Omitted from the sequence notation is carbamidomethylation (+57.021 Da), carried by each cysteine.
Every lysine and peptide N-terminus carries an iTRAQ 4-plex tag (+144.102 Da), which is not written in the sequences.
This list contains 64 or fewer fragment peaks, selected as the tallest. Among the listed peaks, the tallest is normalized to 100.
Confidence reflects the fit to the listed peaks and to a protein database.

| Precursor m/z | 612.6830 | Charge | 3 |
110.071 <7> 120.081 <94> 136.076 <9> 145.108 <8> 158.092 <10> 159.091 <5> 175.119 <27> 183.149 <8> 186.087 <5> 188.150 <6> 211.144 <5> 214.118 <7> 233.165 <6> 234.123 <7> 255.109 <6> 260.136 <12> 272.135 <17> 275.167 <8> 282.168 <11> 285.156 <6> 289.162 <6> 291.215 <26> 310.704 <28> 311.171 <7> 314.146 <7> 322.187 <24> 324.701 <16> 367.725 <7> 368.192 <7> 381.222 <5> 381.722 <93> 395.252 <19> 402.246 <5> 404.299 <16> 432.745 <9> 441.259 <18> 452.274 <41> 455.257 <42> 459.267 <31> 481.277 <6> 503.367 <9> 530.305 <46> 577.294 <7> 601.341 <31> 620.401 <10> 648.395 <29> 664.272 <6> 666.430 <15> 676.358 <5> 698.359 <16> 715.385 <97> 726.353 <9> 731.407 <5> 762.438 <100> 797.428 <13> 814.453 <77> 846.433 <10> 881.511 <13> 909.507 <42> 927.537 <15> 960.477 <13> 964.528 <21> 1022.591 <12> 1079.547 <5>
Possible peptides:
  HLGPVNFLVNAAGINR, very strong, 99%
Mods: only the fixed ones | Molecular formula: C80[13C]3H134N25[15N]O21 | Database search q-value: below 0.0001 | From protein: 3-oxoacyl-[acyl-carrier-protein] reductase (Cbr4, Q91VT4) | Position in protein: 73-88 | Precursor neutral mass: 1835.027 Da | Order taken from the database: none
Fragment matches: {"110.071": "imm. H", "120.081": "imm. F", "145.108": "tag ion", "158.092": "y1-NH3", "175.119": "y1", "186.087": "int. NA", "214.118": "int. VN", "272.135": "y2-NH3", "275.167": "b4^2", "282.168": "b1", "285.156": "int. VNA", "289.162": "y2", "311.171": "int. PVN", "314.146": "int. NAAG", "324.701": "b5^2", "368.192": "int. GPVN", "381.722": "b6^2", "395.252": "b2", "402.246": "y3", "441.259": "y4-H2O", "452.274": "b3", "455.257": "b7^2", "459.267": "y4", "530.305": "y5", "601.341": "y6", "620.401": "a5", "648.395": "b5", "698.359": "y7-NH3", "715.385": "y7", "762.438": "b6", "797.428": "y8-NH3", "814.453": "y8", "881.511": "a7", "909.507": "b7", "927.537": "y9", "1022.591": "b8"}

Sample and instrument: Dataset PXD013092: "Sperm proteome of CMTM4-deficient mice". The sample material stems from Mus musculus. Proteins were digested with trypsin. For these measurements the instrument was Q Exactive.